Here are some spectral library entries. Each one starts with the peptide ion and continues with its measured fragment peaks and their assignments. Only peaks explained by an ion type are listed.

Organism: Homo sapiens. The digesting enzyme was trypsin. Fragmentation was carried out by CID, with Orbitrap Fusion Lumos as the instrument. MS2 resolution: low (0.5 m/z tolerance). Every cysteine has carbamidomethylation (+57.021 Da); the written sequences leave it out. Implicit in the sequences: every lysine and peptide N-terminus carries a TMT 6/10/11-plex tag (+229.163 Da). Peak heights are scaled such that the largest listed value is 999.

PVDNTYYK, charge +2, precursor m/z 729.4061
917.6   999 [y5]
541.4   968 [b3]
720.8   305 [prec-H2O++]
1032.7   225 [y6]
376.4   186 [y1]
1082.6   163 [b7]
539.4   162 [y2]
702.6   150 [y3]
655.5   111 [b4]
803.6   107 [y4]
919.6   105 [b6]
426.4   99 [b2]
398.4   70 [a2]
900.6   61 [y5-NH3]
756.5   56 [b5]
1131.7   48 [y7]
540.5   41 [y2 isotope]
918.7   33 [y5 isotope]
891.6   26 [a6]
899.6   26 [y5-H2O]
542.4   23 [b3 isotope]
1014.6   22 [y6-H2O]
377.3   21 [y1 isotope]
ID confidence: very strong